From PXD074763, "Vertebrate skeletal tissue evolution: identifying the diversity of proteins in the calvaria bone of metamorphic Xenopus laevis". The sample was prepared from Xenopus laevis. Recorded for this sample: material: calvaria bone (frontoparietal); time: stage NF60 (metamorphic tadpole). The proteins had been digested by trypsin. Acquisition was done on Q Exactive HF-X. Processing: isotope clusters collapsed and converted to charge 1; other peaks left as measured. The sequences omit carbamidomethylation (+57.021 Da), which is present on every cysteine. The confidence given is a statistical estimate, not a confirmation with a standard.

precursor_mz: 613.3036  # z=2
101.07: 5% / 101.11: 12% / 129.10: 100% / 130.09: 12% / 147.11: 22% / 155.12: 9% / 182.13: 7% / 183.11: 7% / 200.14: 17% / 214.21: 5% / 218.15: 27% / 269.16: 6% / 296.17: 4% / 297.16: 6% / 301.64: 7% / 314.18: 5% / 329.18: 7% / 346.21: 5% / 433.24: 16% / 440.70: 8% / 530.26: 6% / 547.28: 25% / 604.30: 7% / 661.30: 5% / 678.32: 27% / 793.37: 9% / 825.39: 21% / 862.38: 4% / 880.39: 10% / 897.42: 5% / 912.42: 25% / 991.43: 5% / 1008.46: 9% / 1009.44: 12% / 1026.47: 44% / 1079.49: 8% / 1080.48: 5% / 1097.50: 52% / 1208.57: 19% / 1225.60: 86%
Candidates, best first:
1. KANSFMNSQAK (confidence 99%)
Chemical formula: C51H84N16O17S | Error: +0.4 ppm | Explained intensity: 92% | Bonds covered: 10 of 10 | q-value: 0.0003
Labelled peaks: 101.07 [imm Q] | 101.11 [a1] | 129.10 [y1-H2O] | 130.09 [y1-NH3] | 147.11 [y1] | 182.13 [b2-H2O] | 183.11 [b2-NH3] | 200.14 [b2] | 218.15 [y2] | 296.17 [b3-H2O] | 297.16 [b3-NH3] | 314.18 [b3] | 329.18 [y3-NH3] | 346.21 [y3] | 433.24 [y4] | 440.70 [b8²⁺] | 530.26 [y5-NH3] | 547.28 [y5] | 604.30 [precursor-H2O²⁺] | 661.30 [y6-NH3] | 678.32 [y6] | 793.37 [b7] | 825.39 [y7] | 862.38 [b8-H2O] | 880.39 [b8] | 912.42 [y8] | 991.43 [b9-NH3] | 1008.46 [b9] | 1009.44 [y9-NH3] | 1026.47 [y9] | 1079.49 [b10] | 1080.48 [y10-NH3] | 1097.50 [y10] | 1225.60 [precursor]